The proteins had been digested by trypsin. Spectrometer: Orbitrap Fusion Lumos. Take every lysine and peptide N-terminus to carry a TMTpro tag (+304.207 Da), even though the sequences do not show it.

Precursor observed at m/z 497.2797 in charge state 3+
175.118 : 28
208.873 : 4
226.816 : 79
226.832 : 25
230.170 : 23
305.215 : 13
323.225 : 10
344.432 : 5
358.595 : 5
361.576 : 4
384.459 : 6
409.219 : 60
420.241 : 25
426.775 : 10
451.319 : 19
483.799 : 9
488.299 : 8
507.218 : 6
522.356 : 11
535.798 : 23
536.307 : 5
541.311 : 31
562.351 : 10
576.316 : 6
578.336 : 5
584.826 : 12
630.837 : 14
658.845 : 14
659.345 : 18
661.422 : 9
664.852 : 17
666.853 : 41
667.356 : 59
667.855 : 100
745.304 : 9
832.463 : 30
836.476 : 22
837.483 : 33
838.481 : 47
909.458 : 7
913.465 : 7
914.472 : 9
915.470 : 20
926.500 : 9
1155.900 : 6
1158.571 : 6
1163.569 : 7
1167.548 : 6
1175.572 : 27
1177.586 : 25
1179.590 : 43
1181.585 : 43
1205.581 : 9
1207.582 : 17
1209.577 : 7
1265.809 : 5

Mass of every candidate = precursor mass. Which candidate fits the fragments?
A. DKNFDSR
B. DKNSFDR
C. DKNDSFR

Pick C, DKNDSFR.

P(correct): 0.98
Fragment matches:
175.118 → y1
409.219 → y3
535.798 → y6(2+)
420.241 → b1
426.775 → b2(2+)
483.799 → b3(2+)
541.311 → b4(2+)
584.826 → b5(2+)
507.218 → y4-NH3
576.316 → b5-NH3(2+)
305.215 → whole tag